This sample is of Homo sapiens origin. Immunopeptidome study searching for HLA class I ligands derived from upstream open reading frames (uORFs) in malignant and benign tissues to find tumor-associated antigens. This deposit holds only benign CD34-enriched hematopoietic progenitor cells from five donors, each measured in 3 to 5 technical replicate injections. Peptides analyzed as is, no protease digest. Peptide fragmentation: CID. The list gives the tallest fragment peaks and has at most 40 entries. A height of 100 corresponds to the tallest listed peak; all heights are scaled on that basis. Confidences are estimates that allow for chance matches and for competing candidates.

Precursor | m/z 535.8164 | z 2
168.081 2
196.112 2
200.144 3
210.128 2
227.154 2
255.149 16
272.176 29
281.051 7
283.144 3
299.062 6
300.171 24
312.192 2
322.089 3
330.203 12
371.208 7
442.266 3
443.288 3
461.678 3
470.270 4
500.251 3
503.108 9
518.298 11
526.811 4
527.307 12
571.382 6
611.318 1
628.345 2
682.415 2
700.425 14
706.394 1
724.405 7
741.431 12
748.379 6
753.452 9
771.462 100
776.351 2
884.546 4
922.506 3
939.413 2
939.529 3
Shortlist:
1. WLAEKLPTL: 99%
Mods: none; Calculated mass: 1069.6172 Da; Explained intensity: 77%; Backbone bonds with an ion: 7 of 8; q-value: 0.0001; Protein: Cytoskeleton-associated protein 5 (CKAP5, Q14008); Location: 1001-1009; Order not shown by the fragments: P7-T8
Peak identities:
- a_2+, 272.176
- b_2+, 300.171
- y_3-H2O+, 312.192
- y_3+, 330.203
- b_3+, 371.208
- LAEK internal, 442.266
- y_4+, 443.288
- b_8++, 470.270
- b_4+, 500.251
- p-H2O++, 526.811
- p-NH3++, 527.307
- y_5+, 571.382
- b_5-NH3+, 611.318
- b_5+, 628.345
- y_6-H2O+, 682.415
- y_6+, 700.425
- b_6-NH3+, 724.405
- b_6+, 741.431
- y_7-H2O+, 753.452
- y_7+, 771.462
- y_8+, 884.546
- b_8-NH3+, 922.506
- b_8+, 939.529